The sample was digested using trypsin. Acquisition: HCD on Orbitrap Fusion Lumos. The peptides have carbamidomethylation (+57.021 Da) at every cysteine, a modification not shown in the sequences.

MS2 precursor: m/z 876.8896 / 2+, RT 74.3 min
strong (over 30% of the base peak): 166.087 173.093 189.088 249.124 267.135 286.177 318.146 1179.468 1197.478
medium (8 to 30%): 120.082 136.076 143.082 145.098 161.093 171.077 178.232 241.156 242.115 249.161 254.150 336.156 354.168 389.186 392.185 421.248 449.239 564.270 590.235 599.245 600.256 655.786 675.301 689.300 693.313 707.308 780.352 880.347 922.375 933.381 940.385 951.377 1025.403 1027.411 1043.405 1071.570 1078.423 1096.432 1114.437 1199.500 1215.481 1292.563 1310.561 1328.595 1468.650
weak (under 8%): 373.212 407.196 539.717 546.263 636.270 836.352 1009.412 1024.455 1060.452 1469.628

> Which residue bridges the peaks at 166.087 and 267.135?
Spacing 101.048 -> threonine (T), residue mass 101.048.

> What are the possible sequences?
- TALYDESCSSTLASTF (0.99)

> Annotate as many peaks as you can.
| m/z | ion |
|---|---|
| 166.087 | y1 |
| 267.135 | y2 |
| 354.168 | y3 |
| 1060.452 | y10 |
| 173.093 | b2 |
| 286.177 | b3 |
| 449.239 | b4 |
| 564.270 | b5 |
| 693.313 | b6 |
| 780.352 | b7 |
| 940.385 | b8 |
| 1027.411 | b9 |
| 1114.437 | b10 |
| 1215.481 | b11 |
| 249.124 | y2-H2O |
| 336.156 | y3-H2O |
| 407.196 | y4-H2O |
| 546.263 | b5-H2O |
| 675.301 | b6-H2O |
| 922.375 | b8-H2O |
| 1009.412 | b9-H2O |
| 1096.432 | b10-H2O |
| 1197.478 | b11-H2O |
| 1310.561 | b12-H2O |
| 1468.650 | b14-H2O |
| 145.098 | a2 |
| 421.248 | a4 |
| 161.093 | int ST-CO |
| 171.077 | int ST-H2O |
| 189.088 | int ST |
| 373.212 | int STLA |
| 392.185 | int LYD |
| 120.082 | immonium F |
| 136.076 | immonium Y |

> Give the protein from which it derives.
Neuroendocrine convertase 2 (Pcsk2, P21661), residues 339 to 354.